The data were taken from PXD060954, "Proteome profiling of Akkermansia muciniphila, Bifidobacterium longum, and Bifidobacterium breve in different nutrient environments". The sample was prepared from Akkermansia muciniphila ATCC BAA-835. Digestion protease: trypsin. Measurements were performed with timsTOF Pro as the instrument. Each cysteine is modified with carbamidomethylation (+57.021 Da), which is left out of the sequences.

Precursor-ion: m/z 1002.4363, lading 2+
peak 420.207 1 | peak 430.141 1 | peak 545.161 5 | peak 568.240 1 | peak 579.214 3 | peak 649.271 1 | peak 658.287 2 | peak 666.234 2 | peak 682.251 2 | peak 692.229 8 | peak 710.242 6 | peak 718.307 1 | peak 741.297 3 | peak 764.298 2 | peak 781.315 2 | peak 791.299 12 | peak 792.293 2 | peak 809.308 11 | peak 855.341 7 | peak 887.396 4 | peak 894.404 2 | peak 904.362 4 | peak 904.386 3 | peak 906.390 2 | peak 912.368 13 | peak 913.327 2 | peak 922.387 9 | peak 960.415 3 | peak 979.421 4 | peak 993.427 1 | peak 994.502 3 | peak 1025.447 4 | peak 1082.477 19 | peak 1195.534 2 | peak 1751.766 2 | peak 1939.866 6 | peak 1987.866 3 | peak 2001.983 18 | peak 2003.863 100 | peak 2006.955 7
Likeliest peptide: ETGCDFVIGLGGGSSM[+15.9949]DSAK
Confidence: probable, 90%
Also possible: none close
Modified residues: oxidation on M16; Molecular formula: C81H130N22O33S2; Source protein: Iron-containing alcohol dehydrogenase (Amuc_1911, B2UNK9); Protein positions: 86-105; Protein's organism: Akkermansia muciniphila; Observed mass: 2002.858 Da; Residues the ladder does not order: E1-T2, G3-F6, S14-M16, D17-K20
Peak labels: 2003.863 is precursor | 1082.477 is y12 | 912.368 is y10 | 791.299 is b7-H2O | 809.308 is b7 | 922.387 is b8 | 692.229 is b6-H2O | 855.341 is y9 | 710.242 is b6 | 545.161 is b5-H2O | 887.396 is y18++ | 979.421 is b9 | 1025.447 is y11 | 904.386 is b8-H2O | 741.297 is y7 | 682.251 is a6 | 781.315 is y8-NH3 | 894.404 is a8 | 420.207 is y4 | 430.141 is b4-H2O | 993.427 is precursor-H2O++